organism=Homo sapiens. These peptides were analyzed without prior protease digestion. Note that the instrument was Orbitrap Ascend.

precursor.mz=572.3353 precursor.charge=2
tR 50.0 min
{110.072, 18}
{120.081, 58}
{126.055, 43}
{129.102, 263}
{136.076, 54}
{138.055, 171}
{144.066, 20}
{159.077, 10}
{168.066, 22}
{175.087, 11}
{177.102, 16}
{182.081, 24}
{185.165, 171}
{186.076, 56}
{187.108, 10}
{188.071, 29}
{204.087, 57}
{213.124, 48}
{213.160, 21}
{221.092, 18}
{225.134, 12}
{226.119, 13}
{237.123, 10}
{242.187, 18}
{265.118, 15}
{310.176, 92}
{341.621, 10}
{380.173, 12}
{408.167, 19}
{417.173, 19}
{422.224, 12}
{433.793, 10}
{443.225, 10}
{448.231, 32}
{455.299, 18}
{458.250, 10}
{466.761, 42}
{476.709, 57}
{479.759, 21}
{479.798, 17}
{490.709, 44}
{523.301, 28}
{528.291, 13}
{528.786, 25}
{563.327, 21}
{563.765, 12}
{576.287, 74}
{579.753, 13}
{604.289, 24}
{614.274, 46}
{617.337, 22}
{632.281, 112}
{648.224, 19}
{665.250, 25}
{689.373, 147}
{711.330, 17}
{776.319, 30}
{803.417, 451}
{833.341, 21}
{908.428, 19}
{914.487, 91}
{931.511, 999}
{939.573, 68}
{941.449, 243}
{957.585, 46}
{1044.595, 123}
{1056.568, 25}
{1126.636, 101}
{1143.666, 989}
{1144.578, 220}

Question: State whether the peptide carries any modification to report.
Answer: Negative.

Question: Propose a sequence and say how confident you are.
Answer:
#1 VIKNLQSRW (0.99)

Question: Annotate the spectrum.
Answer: 185.165 a2, 213.160 b2, 443.225 int. NLQS, 448.231 y3, 455.299 b4, 563.327 parent-H2O 2+, 576.287 y4, 689.373 y5, 803.417 y6, 914.487 y7-NH3, 931.511 y7, 939.573 b8, 1044.595 y8, 1143.666 parent

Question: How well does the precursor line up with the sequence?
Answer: Calculation gives m/z 572.3353, hence an error of 0.0 ppm.

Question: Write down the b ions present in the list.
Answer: b2, b4 and b8.

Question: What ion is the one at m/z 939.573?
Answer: Peak m/z 939.573 -> b8: the first 8 residues (VIKNLQSR), charge 1+.

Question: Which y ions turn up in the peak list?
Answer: y3, y4, y5, y6, y7 and y8.